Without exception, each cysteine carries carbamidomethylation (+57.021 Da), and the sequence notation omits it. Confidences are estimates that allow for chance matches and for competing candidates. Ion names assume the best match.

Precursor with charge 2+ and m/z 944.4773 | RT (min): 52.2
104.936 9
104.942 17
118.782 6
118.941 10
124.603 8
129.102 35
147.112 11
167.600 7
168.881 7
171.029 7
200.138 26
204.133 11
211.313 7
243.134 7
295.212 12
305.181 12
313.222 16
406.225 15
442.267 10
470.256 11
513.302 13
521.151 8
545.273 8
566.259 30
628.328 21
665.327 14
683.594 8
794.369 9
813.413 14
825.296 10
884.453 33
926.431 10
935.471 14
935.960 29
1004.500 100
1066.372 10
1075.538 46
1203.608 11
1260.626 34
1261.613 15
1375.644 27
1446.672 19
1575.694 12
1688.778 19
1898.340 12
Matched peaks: 147.11: y1, 204.13: y2, 305.18: y3, 406.23: y4, 566.26: y5, 665.33: y6, 794.37: y7, 1004.50: y9, 1075.54: y10, 1203.61: y11, 1260.63: y12, 1375.64: y13, 1446.67: y14, 200.14: b2, 313.22: b3, 442.27: b4, 513.30: b5, 628.33: b6, 813.41: b8, 884.45: b9, 129.10: y1-H2O, 295.21: b3-H2O, 935.47: precursor-H2O++, 935.96: precursor-NH3++, 243.13: int(LE)
First choice: AKLEADGQAPLEVCTTGK
Conf.: 99%
Calculated mass: 1886.9408 Da | Mass error: -0.4 ppm | Matched intensity: 74% | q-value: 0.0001 | Taxon: Marchantia polymorpha | Measured neutral mass: 1886.940 Da | Residues whose order the peaks leave open: A1-K2, P10-L11

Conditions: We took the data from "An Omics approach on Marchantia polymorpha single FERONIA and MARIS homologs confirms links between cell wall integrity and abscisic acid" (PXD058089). The origin of the sample is Marchantia polymorpha. Proteins were digested with trypsin. Tandem mass spectra were obtained on Q Exactive Plus by means of HCD fragmentation.